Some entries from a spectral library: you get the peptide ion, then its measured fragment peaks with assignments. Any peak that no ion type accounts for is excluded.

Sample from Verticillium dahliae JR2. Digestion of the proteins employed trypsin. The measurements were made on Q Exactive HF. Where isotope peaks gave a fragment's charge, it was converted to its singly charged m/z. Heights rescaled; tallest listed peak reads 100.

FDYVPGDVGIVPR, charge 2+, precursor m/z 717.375
(120.08) 11 "immonium F",
(136.08) 62 "immonium Y",
(155.08) 2 "int(PG)",
(169.13) 3 "int(VP-CO)",
(175.12) 4 "y1",
(197.13) 4 "int(VP)",
(235.11) 4 "a2",
(251.10) 11 "int(DY-CO)",
(263.10) 24 "b2",
(270.11) 4 "int(PGD)",
(272.17) 5 "y2",
(279.10) 4 "int(DY)",
(369.18) 2 "int(VPGD)",
(371.24) 3 "y3",
(398.17) 2 "a3",
(426.17) 32 "b3",
(446.26) 3 "y9-H2O++",
(541.35) 5 "y5",
(640.41) 15 "y6",
(812.46) 3 "y8",
(909.52) 100 "y9"
Probability correct: 99%

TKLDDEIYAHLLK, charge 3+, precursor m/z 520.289
(110.07) 20 "immonium H",
(129.10) 100 "y1-H2O",
(130.09) 16 "y1-NH3",
(136.08) 57 "immonium Y",
(147.11) 21 "y1",
(201.12) 9 "int(LD-CO)",
(209.10) 4 "int(AH)",
(212.14) 6 "b2-H2O",
(223.16) 4 "int(HL-CO)",
(229.12) 6 "int(LD)",
(230.15) 15 "b2",
(231.06) 7 "int(DD)",
(245.08) 9 "int(DE)",
(251.15) 14 "int(HL)",
(260.20) 9 "y2",
(322.19) 18 "int(AHL)",
(325.22) 4 "b3-H2O",
(343.23) 5 "b3",
(344.15) 7 "int(LDD)",
(360.11) 9 "int(DDE)",
(364.23) 4 "int(HLL)",
(372.17) 22 "int(YAH)",
(373.28) 13 "y3",
(435.27) 9 "int(AHLL)",
(458.26) 9 "b4",
(473.19) 17 "int(LDDE)",
(485.25) 21 "int(IYAH)",
(510.34) 29 "y4",
(573.29) 9 "b5",
(581.38) 35 "y5",
(684.32) 11 "b6-H2O",
(702.33) 24 "b6",
(744.44) 77 "y6",
(815.41) 11 "b7",
(857.52) 12 "y7",
(1049.51) 6 "b9",
(1101.59) 6 "y9",
(1186.57) 6 "b10",
(1216.62) 4 "y10",
(1329.70) 6 "y11"
Probability correct: 99%